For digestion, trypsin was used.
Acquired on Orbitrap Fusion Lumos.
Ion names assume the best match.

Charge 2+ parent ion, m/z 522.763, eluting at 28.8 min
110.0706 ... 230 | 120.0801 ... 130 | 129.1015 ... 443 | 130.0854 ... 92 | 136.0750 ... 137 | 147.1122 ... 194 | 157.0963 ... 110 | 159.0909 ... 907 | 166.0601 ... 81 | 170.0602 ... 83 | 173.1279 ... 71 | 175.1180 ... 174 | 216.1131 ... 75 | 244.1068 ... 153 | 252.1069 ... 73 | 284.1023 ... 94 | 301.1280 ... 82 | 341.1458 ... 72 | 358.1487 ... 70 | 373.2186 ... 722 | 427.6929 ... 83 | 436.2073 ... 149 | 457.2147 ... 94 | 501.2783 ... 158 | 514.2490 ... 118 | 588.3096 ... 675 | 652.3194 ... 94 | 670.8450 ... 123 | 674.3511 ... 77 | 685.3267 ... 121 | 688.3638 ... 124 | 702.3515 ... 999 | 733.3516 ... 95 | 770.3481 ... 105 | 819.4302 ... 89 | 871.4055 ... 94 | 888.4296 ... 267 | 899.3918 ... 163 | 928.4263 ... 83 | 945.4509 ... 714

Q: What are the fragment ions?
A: 129.10 = a2; 157.10 = b2; 159.09 = imm(W); 175.12 = y1; 216.11 = int(GW-28); 244.11 = int(GW); 301.13 = int(WN); 358.15 = int(GWN); 373.22 = y3; 436.21 = y7-17(2+); 457.21 = b4; 501.28 = y4; 514.25 = parent-17(2+); 588.31 = y5; 685.33 = y6-17; 702.35 = y6; 871.41 = y7-17; 888.43 = y7; 928.43 = y8-17; 945.45 = y8

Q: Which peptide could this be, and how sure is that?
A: VGWNSQPTR
Assignment confidence: 99%

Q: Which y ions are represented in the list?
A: y1, y3, y4, y5, y6, y7 and y8.

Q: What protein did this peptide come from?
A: Isobutyryl-CoA dehydrogenase, mitochondrial (ACAD8, Q9UKU7), residues 236 to 244.

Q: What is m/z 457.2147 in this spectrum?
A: m/z 457.2147 is identified as b4, representing the first 4 residues (VGWN), charge 1+.